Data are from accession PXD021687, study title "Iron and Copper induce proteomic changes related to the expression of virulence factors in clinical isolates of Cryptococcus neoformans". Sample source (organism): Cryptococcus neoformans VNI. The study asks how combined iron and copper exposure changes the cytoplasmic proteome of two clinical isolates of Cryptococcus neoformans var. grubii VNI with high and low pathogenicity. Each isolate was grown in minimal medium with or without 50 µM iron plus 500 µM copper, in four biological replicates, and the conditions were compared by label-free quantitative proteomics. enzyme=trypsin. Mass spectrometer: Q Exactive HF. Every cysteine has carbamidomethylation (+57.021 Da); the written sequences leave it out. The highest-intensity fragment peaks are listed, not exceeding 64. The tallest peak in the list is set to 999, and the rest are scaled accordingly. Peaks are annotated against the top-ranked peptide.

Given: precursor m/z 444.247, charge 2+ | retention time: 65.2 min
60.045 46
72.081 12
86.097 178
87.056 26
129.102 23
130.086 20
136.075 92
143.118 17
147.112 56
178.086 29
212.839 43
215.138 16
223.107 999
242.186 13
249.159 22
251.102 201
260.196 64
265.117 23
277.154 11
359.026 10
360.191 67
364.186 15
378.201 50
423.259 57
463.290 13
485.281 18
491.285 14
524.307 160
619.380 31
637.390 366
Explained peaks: 147.112 y1 | 260.196 y2 | 423.259 y3 | 524.307 y4 | 637.390 y5 | 251.102 b2 | 364.186 b3 | 129.102 y1-H2O | 130.086 y1-NH3 | 242.186 y2-H2O | 619.380 y5-H2O | 60.045 a1 | 223.107 a2 | 215.138 internal-LT | 249.159 internal-YL-CO | 265.117 internal-TY | 277.154 internal-YL | 360.191 internal-YLT-H2O | 378.201 internal-YLT | 491.285 internal-LTYL | 86.097 immonium L/I | 136.075 immonium Y
Shortlist: {"SYLTYLK": "99%"}
Mods: none | Formula: C43H66N8O12 | Theoretical neutral mass: 886.4800 Da | Backbone bonds with an ion: 5 of 6 | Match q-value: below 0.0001 | Source protein: Translationally-controlled tumor protein homolog (CNAG_06144, J9W2K7) | Protein positions: 82-88 | Protein's organism: Cryptococcus neoformans